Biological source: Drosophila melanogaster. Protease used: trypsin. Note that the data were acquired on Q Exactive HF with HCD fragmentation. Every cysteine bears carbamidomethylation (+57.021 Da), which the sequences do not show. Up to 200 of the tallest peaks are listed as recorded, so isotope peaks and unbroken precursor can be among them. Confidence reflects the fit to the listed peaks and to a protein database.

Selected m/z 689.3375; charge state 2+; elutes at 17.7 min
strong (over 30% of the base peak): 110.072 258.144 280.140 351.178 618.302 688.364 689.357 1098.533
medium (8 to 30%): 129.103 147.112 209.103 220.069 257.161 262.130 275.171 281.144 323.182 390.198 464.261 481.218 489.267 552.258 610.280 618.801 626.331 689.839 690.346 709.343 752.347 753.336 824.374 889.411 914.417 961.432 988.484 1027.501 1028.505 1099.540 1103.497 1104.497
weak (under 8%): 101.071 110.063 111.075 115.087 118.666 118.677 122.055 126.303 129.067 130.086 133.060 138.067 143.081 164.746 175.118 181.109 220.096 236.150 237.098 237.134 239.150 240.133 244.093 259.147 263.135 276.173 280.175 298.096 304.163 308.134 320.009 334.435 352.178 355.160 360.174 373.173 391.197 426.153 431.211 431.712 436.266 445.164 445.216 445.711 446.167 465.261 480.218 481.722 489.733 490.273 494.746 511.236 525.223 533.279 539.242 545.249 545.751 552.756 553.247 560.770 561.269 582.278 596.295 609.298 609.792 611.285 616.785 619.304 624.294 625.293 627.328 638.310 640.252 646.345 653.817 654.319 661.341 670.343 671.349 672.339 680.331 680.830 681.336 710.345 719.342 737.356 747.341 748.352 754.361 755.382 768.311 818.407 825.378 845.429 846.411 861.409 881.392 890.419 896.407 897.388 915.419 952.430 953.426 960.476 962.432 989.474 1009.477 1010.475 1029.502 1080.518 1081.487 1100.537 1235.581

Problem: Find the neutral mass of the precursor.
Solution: 1376.660 Da; that is (m/z − 1.00728) times 2.

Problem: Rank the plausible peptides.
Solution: {"AAHALCQHVDQK": "confident"}

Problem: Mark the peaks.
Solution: y1 at 147.11, y2 at 275.17, y3 at 390.20, y4 at 489.27, y5 at 626.33, y7 at 914.42, y8 at 1027.50, y9 at 1098.53, y10 at 1235.58, y10++ at 618.30, y11++ at 653.82, b2 at 143.08, b3 at 280.14, b4 at 351.18, b5 at 464.26, b6 at 624.29, b7 at 752.35, b8 at 889.41, b8++ at 445.22, b9 at 988.48, b9++ at 494.75, b10 at 1103.50, b10++ at 552.26, y1-H2O at 129.10, y1-NH3 at 130.09, y2-H2O at 257.16, y2-NH3 at 258.14, y3-NH3 at 373.17, y5-NH3 at 609.30, y6-NH3 at 737.36, y7-H2O at 896.41, y7-NH3 at 897.39, y8-H2O at 1009.48, y8-NH3 at 1010.48, y9-H2O at 1080.52, y10-NH3++ at 609.79, b3-H2O at 262.13, a2 at 115.09, a4 at 323.18, a5 at 436.27, a6 at 596.30, a8 at 861.41, precursor-H2O++ at 680.33, precursor-NH3++ at 680.83, internal AH-CO at 181.11, internal AH at 209.10, internal HV at 237.13, internal DQ at 244.09, internal CQH at 426.15, internal QHVD at 480.22, internal CQHV at 525.22, internal LCQH at 539.24, imm. Q at 101.07, imm. H at 110.07, imm. H isotope at 111.08, y2-NH3 isotope at 259.15, b3-H2O isotope at 263.14, y2 isotope at 276.17, b3 isotope at 281.14, b4 isotope at 352.18, b5 isotope at 465.26, y4 isotope at 490.27, b10++ isotope at 552.76, y10++ isotope at 618.80, y10++ 2nd isotope at 619.30, b6 isotope at 625.29, y5 isotope at 627.33, y11++ isotope at 654.32, precursor-NH3++ isotope at 681.34, b8 isotope at 890.42, y7 isotope at 915.42, y8 isotope at 1028.51, y8 2nd isotope at 1029.50, y9 isotope at 1099.54, y9 2nd isotope at 1100.54, b10 isotope at 1104.50

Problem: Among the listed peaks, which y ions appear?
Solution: y1, y2, y3, y4, y5, y7, y8, y9, y10 and y11.

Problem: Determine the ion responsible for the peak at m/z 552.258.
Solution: The peak at m/z 552.258 is b10++: the first 10 residues (AAHALCQHVD), charge 2+.

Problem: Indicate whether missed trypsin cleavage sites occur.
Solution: Count: 0.

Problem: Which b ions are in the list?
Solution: b2, b3, b4, b5, b6, b7, b8, b9 and b10.